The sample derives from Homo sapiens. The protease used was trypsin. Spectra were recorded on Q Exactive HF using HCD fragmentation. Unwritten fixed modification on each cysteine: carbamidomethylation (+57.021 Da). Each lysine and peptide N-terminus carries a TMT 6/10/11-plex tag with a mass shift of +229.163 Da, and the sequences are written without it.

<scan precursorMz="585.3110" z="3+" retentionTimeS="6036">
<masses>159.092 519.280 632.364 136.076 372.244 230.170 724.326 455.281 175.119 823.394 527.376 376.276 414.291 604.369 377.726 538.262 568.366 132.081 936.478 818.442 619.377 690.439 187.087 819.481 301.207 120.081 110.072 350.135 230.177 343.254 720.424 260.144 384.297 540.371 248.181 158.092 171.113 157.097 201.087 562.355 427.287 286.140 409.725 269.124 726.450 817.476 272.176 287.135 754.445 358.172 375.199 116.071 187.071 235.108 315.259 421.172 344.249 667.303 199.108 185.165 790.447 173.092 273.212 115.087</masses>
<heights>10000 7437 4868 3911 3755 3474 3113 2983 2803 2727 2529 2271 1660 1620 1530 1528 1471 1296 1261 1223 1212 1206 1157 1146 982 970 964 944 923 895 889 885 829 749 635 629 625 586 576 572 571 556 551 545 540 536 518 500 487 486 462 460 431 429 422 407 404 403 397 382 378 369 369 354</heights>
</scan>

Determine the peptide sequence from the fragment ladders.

The neutral mass of the precursor (m/z 585.3110, 3+) is 1752.911 Da.

y series read C-terminus first; origin at water plus a proton (19.018):
y1 175.119: +156.101 = R
y3 375.199: +200.080 = a gap consistent with A + E
y4 538.262: +163.063 = Y
y5 667.303: +129.041 = E
y6 724.326: +57.023 = G
y7 823.394: +99.068 = V
y8 936.478: +113.084 = L/I
The last y ion falls 817.44 short of MH+, which corresponds to a gap (residues unknown)

b series, N-terminal residue first, counted from a proton (1.007):
b1 301.207: +300.200 = A with the terminal +229.16
b2 372.244: +71.037 = A
b3 519.280: +147.036 = M(+15.99)
b4 632.364: +113.084 = L/I
b5 818.442: +186.078 = W

Reading, N- to C-terminus: AAM[+15.9949]LWLVGEY[gap 200.080]R (unresolved stretches are given as masses). Read L as L or I.

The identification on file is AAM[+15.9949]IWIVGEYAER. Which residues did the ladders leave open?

200.080 Da is AE, whose residues add up to 200.080.
Its calculated mass is 1752.907 Da, and the precursor gives 1752.911.

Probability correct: 0.99
Fragment matches: 159.092 immonium W, 519.280 b3, 632.364 b4, 136.076 immonium Y, 372.244 b2, 230.170 tag ion, 724.326 y6, 455.281 b3-CH4SO, 175.119 y1, 823.394 y7, 604.369 a4, 538.262 y4, 568.366 b4-CH4SO, 936.478 y8, 818.442 b5, 301.207 b1, 350.135 internal GEY, 158.092 y1-NH3, 157.097 internal VG, 201.087 internal AE, 286.140 internal VGE, 287.135 y2-NH3, 754.445 b5-CH4SO, 358.172 y3-NH3, 375.199 y3, 187.071 internal GE, 235.108 internal YA, 421.172 internal GEYA, 344.249 a2, 667.303 y5, 790.447 a5, 173.092 internal AE-CO, 273.212 a1